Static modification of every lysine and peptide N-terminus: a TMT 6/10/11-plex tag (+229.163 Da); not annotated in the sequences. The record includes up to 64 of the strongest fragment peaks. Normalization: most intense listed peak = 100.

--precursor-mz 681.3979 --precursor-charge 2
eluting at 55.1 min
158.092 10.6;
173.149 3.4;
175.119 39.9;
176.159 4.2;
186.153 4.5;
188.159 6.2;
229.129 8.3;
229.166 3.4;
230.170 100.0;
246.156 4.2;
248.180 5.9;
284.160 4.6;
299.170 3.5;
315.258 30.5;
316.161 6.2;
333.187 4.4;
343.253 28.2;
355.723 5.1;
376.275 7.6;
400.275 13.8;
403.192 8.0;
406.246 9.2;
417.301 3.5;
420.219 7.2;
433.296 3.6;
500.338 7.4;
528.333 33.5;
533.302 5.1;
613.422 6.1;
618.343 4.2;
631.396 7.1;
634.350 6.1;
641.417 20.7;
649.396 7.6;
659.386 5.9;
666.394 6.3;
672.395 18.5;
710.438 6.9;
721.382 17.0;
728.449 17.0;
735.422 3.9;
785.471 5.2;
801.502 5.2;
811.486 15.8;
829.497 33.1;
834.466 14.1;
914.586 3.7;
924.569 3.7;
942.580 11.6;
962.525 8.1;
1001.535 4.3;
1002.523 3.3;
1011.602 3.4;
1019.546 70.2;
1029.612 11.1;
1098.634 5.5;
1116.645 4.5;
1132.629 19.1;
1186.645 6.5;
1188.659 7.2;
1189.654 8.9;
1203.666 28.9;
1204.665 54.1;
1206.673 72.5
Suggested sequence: IGQLSTISSAR - confident, 99%
PTMs: only the fixed ones
Elemental formula: C55[13C]4H105N16[15N]O19
Calculated mass: 1360.7877 Da
Error: -4.7 ppm
Share of listed intensity explained: 67%
Cleavages seen: 10 of 10
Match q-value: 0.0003
Protein match: Protein CDV3 homolog (CG3760, Q8MMC4)
Organism: Drosophila melanogaster
Order taken from the database: none
What each peak is: y1 (175.119), y2 (246.156), y3 (333.187), y4 (420.219), y5 (533.302), y6 (634.350), y7 (721.382), y8 (834.466), y9 (962.525), y10 (1019.546), b1 (343.253), b2 (400.275), b3 (528.333), b4 (641.417), b5 (728.449), b6 (829.497), b7 (942.580), b8 (1029.612), b9 (1116.645), y1-NH3 (158.092), y2-NH3 (229.129), y3-NH3 (316.161), y4-NH3 (403.192), y10-H2O (1001.535), y10-NH3 (1002.523), b5-H2O (710.438), b6-H2O (811.486), b7-H2O (924.569), b8-H2O (1011.602), b9-H2O (1098.634), a1 (315.258), a3 (500.338), a4 (613.422), a6 (801.502), a7 (914.586), prec-H2O²⁺ (672.395), internal GQL (299.170), whole tag (230.170)

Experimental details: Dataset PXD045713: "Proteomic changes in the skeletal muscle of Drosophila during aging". The sample material stems from Drosophila melanogaster. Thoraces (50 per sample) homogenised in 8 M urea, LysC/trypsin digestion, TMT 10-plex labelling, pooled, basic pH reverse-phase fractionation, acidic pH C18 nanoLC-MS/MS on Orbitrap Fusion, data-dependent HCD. Conditions of this sample: run type: fraction series; strain: w1118; material: thorax (skeletal muscle), male; mixed conditions: age 1 week and 8 weeks; fraction: 4. The enzyme used for digestion was trypsin. These are HCD spectra acquired on Orbitrap Fusion.